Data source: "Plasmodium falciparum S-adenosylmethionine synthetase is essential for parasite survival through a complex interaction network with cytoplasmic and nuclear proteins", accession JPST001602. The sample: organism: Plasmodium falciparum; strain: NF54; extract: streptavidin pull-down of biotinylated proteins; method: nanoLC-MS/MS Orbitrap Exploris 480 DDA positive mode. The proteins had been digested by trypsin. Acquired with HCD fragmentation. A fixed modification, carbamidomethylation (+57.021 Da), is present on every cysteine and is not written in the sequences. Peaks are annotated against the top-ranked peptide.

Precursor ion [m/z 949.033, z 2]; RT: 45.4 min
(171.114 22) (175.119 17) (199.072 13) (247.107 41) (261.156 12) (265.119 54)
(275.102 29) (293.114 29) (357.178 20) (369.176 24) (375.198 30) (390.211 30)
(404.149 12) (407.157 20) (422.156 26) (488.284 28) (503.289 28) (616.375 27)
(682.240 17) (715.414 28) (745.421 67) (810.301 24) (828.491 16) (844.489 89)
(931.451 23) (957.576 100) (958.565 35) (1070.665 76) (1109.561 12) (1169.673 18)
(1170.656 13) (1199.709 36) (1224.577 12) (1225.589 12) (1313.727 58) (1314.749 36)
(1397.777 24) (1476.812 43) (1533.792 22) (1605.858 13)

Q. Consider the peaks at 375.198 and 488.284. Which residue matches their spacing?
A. Delta = 113.086; match: leucine or isoleucine (L/I) (residue mass 113.084).

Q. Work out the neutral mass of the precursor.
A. 1896.051 Da, from (m/z − 1.00728) × 2.

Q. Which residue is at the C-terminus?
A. It is lysine (K).

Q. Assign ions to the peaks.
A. y2 +NK 261.16 | y3 +N 375.20 | y4 +I 488.28 | y6 +NI 715.41 | y7 +I 828.49 | y10 +NNL 1169.67 | y12 +DL 1397.78 | b2 +GL 171.11 | b4-H2O 369.18

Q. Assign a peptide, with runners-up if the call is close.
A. GLESIDLNNLINIINNK, probability 0.90
Apparently also in the isolation window: EYEYNELLVELLTNR (2+, m/z 949.48): y1 175.12 | b2 293.11 | y3 390.21 | b3 422.16 | y5 616.38 | y6 745.42 | y7 844.49 | y8 957.58 | y9 1070.67 | y10 1199.71 | y12 1476.81 | y13 1605.86